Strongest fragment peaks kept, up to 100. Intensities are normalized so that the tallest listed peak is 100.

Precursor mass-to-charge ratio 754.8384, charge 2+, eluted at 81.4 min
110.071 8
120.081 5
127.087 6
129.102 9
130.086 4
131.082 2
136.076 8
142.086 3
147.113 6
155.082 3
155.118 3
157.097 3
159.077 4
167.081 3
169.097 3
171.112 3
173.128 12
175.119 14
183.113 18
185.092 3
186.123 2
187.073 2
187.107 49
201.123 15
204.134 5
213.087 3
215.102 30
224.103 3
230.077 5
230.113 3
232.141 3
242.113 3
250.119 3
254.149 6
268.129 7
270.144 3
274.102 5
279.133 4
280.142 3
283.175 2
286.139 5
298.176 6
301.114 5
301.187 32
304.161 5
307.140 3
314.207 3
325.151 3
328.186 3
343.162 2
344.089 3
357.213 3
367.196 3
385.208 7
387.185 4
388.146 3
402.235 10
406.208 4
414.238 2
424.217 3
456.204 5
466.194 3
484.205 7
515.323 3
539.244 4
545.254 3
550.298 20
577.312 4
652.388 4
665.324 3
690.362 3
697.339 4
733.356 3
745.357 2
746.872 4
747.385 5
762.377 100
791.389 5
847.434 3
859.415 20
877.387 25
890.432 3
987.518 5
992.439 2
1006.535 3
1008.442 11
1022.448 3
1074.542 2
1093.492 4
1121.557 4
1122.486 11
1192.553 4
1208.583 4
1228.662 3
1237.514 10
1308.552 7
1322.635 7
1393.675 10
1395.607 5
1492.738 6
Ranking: {"LSADNMDPDFVER": "almost certain, 99%"}
Mods: none; Molecular formula: C63H97N17O24S; Calculated monoisotopic mass: 1507.6613 Da; Explained intensity: 37%; Bond coverage: 9 of 12; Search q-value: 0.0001; Neutral mass: 1507.662 Da; Residues the ladder does not order: L1-S2, M6-D7, F10-V11
Marked peaks: 120.081 is immonium F, 173.128 is a2, 175.119 is y1, 183.113 is b2-18, 201.123 is b2, 254.149 is b3-18, 274.102 is SAD internal, 301.114 is ADN internal, 304.161 is y2, 387.185 is b4, 388.146 is SADN internal, 484.205 is b5-17, 550.298 is y4, 665.324 is y5, 745.357 is y6-17, 762.377 is y6, 1008.442 is y8, 1122.486 is y9, 1237.514 is y10, 1308.552 is y11

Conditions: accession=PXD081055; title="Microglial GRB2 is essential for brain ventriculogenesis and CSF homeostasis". The biological source of the sample is Mus musculus. Whole brain lysed in RIPA, reduced, alkylated, chloroform/methanol precipitated, LysC/trypsin digested, C18 desalted; nanoLC (nanoACQUITY C18, 180 min gradient) on Q Exactive Plus, data-dependent top-20 HCD, label-free quantification. Recorded for this sample: material: whole brain; genotype: wild type (Grb2 fl/fl control). Digestion: trypsin. The spectra come from Q Exactive Plus, and fragmentation was by HCD.